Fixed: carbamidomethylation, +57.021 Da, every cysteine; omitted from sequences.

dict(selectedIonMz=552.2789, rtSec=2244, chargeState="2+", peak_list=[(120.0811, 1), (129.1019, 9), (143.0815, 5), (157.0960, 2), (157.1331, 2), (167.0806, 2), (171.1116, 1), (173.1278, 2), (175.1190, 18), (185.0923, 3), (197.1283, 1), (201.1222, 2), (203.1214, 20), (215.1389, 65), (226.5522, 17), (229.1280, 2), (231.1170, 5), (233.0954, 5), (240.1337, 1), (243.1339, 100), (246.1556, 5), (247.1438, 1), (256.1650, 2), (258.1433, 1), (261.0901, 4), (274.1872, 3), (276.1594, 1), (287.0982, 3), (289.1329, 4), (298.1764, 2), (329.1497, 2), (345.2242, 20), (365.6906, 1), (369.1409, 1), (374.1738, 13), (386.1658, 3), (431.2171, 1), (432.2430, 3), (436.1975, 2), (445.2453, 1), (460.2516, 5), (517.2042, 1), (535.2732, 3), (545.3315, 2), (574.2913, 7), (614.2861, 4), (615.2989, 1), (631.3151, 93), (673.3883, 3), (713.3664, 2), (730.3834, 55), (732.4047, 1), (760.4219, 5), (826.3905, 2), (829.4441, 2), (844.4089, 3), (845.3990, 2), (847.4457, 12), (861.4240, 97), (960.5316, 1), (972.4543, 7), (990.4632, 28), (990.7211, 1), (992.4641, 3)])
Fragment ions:
- 175.1190: y1
- 246.1556: y2
- 345.2242: y3
- 460.2516: y4
- 574.2913: y5
- 631.3151: y6
- 730.3834: y7
- 861.4240: y8
- 431.2171: y8 2+
- 990.4632: y9
- 243.1339: b2
- 374.1738: b3
- 229.1280: y2-NH3
- 614.2861: y6-NH3
- 972.4543: y9-H2O
- 215.1389: a2
- 129.1019: internal VG-CO
- 157.0960: internal VG
- 171.1116: internal VA
- 203.1214: internal MV-CO
- 231.1170: internal MV
- 233.0954: internal EM-CO
- 261.0901: internal EM
- 287.0982: internal GND
- 386.1658: internal VGND
Best candidate: IEMVGNDVAR (99%)
Formula: C45H78N14O16S
Monoisotopic mass: 1102.5441 Da
Precursor error: -0.8 ppm
Matched intensity: 84%
Bond coverage: 9 of 9
Protein match: Zn-dependent protease-like protein (Ferpe_1909, H9UEL5)
Species: Fervidobacterium pennivorans
Stretches of unproven order: none

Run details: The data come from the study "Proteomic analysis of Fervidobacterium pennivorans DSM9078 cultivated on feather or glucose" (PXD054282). The sample under study is from Fervidobacterium pennivorans DSM 9078. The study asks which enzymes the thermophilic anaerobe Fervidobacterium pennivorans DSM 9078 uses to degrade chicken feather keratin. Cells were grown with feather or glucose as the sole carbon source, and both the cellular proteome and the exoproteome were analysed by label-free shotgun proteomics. Sample details: strain: DSM 9078; genome: CP003260. Peptides were generated by digestion with trypsin. Measured on Orbitrap Exploris 480.